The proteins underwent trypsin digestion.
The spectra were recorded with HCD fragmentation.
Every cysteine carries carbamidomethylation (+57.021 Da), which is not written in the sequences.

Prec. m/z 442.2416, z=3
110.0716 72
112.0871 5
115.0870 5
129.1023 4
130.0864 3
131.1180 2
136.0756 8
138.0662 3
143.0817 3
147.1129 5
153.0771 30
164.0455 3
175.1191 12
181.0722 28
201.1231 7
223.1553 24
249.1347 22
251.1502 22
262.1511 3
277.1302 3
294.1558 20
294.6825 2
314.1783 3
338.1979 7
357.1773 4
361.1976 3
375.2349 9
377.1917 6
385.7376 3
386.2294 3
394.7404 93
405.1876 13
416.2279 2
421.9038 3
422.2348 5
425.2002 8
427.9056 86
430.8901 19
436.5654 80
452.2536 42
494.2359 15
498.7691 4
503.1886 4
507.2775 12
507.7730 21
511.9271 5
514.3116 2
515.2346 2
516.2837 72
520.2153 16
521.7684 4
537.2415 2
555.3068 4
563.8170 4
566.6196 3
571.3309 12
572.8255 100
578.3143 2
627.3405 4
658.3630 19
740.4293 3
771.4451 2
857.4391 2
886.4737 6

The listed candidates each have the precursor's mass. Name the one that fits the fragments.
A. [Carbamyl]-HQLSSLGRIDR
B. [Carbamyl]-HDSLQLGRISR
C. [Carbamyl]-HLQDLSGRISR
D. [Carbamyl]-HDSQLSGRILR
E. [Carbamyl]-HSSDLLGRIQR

C
How many b and y ions does each candidate match? 4 for A, 6 for B, 12 for C, 3 for D and 3 for E.

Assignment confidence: 0.99
Ions assigned: y10++ at 572.8255; y7++ at 394.7404; precursor-NH3+++ at 436.5654; Imm-H at 110.0716; y9++ at 516.2837; y8++ at 452.2536; a1 at 153.0771; b1 at 181.0722; y9-NH3++ at 507.7730; b2 at 294.1558; y6-NH3 at 658.3630; b4-NH3 at 520.2153; b3-NH3 at 405.1876; y1 at 175.1191; y5-NH3 at 571.3309; y9-H2O++ at 507.2775; y3 at 375.2349; int(LS) at 201.1231; y6++ at 338.1979; y8-NH3 at 886.4737; Imm-R-NH3 at 112.0871; y10-H2O++ at 563.8170; int(LQD) at 357.1773; y7-H2O++ at 385.7376; y7-NH3++ at 386.2294; y2 at 262.1511; y7-NH3 at 771.4451; y5++ at 294.6825; b4 at 537.2415; y4-NH3 at 514.3116